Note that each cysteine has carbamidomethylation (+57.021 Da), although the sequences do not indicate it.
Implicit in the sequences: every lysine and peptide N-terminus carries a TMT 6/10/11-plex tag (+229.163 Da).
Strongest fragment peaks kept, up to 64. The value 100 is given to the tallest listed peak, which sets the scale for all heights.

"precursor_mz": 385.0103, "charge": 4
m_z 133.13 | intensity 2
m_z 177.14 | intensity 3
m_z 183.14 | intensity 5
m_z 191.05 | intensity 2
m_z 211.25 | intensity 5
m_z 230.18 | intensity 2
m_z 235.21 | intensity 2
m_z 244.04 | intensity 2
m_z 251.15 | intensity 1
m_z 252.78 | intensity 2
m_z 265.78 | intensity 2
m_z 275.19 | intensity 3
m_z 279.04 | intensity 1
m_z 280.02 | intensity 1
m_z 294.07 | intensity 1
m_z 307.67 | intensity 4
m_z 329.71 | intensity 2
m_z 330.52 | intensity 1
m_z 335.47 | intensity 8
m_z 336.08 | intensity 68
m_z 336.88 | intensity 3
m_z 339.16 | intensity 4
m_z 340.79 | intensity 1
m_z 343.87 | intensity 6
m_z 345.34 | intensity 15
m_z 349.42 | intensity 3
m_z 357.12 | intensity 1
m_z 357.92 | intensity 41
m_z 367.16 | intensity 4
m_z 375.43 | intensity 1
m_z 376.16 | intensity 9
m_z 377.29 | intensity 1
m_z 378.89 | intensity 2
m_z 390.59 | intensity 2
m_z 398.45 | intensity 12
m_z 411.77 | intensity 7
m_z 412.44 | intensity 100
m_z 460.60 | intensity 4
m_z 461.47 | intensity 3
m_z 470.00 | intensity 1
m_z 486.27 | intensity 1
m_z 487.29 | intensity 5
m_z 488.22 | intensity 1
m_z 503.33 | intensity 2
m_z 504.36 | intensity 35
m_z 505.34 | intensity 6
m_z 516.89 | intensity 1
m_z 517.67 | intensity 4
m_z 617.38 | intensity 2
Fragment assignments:
376.16: y_1
504.36: y_2
617.38: y_3
357.92: y_4++
412.44: b_3++
345.34: b_5+++
487.29: y_2-NH3
377.29: y_1 iso1
488.22: y_2-NH3 iso1
505.34: y_2 iso1
Match: KVHPLQK 99%
Theoretical neutral mass: 1536.0120 Da
Matched intensity: 54%
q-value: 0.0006
Protein: Protein mono-ADP-ribosyltransferase PARP14 (Parp14, Q2EMV9)
Residues: 615-621
Taxon: Mus musculus
Precursor neutral mass: 1536.012 Da
Residues the ladder does not order: K1-H3

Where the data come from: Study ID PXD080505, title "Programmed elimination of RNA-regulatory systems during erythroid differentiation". Species in the dataset: Homo sapiens and Mus musculus. Recorded for this sample: material: sorted blood reticulocytes; method: TMT multiplexed, SPS-MS3 with FAIMS; fraction: BPRP fraction 08. Digestion protease: trypsin. Fragmentation | CID. MS2 resolution: low (0.5 m/z tolerance).